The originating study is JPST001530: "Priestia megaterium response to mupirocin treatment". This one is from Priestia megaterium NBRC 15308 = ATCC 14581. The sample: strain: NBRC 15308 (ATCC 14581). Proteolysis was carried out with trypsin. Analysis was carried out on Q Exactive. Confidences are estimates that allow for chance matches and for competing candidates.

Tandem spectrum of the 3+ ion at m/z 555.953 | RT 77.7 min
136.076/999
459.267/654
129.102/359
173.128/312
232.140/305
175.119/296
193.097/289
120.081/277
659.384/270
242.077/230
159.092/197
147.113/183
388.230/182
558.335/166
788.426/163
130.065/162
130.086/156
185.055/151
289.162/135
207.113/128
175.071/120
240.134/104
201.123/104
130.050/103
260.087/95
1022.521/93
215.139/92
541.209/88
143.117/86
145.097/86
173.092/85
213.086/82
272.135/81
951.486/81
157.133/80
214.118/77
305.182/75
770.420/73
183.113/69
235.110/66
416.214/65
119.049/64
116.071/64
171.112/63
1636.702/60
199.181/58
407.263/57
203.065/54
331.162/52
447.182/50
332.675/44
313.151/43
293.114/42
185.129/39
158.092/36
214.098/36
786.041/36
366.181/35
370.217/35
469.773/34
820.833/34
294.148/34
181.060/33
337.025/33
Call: DSGVTAIAYETVAVNR 99%
Modifications: none | Calculated mass: 1664.8370 Da | Share of listed intensity explained: 59% | Bond coverage: 11 of 15 | From protein: Alanine dehydrogenase (ald, A0A0B6AYG6) | Residues: 109-124 | Species: Priestia megaterium | Measured neutral mass: 1664.837 Da
Marked peaks: 136.076 imm(Y) | 143.117 internal VA-CO | 145.097 internal TA-CO | 157.133 internal AI-CO | 158.092 y1-NH3 | 171.112 internal VA | 173.092 internal TA | 173.128 internal VT-CO | 175.071 a2 | 175.119 y1 | 183.113 internal VT-H2O | 185.055 b2-H2O | 185.129 internal AI | 201.123 internal VT | 203.065 b2 | 214.118 internal VN | 242.077 b3-H2O | 260.087 b3 | 272.135 y2-NH3 | 289.162 y2 | 293.114 internal YE | 370.217 y3-H2O | 388.230 y3 | 459.267 y4 | 558.335 y5 | 659.384 y6 | 770.420 y7-H2O | 788.426 y7 | 951.486 y8 | 1022.521 y9